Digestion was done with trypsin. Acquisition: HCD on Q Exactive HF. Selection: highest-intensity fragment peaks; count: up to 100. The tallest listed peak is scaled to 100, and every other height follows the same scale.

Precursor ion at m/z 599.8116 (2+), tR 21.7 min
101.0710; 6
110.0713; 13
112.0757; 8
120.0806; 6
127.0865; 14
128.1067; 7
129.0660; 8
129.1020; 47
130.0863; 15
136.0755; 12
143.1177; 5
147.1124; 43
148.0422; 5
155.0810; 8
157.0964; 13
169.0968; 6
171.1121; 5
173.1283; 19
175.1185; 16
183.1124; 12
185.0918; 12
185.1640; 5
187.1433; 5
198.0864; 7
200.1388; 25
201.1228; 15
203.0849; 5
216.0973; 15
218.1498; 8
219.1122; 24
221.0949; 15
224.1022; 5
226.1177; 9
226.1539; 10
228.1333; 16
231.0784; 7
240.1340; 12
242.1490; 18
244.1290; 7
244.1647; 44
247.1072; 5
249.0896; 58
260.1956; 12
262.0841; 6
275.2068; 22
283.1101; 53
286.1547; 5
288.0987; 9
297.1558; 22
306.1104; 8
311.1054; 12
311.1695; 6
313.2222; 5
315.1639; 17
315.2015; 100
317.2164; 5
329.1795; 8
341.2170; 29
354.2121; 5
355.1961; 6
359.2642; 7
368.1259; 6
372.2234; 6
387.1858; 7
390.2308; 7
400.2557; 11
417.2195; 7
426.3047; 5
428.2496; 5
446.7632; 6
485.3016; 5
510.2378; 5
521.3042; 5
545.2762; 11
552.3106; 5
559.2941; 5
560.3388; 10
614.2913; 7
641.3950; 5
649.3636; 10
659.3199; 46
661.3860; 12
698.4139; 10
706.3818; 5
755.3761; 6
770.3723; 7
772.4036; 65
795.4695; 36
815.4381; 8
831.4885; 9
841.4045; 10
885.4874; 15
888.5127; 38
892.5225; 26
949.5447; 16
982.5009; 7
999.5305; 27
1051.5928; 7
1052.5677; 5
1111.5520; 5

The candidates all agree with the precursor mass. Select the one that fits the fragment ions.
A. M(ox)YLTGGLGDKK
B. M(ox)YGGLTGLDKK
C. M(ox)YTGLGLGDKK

Option B: M(ox)YGGLTGLDKK. Tally of matched b and y ions: 7 for A, 9 for B and 7 for C.

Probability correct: 99%
Ions assigned:
283.1101 → a2+
129.1020 → y1-H2O+
147.1124 → y1+
888.5127 → y9+
275.2068 → y2+
130.0863 → y1-NH3+
661.3860 → y6+
311.1054 → b2+
136.0755 → Y immonium
560.3388 → y5+
831.4885 → y8+
390.2308 → y3+
372.2234 → y3-H2O+
368.1259 → b3+
485.3016 → y4-H2O+
247.1072 → b2-CH4SO+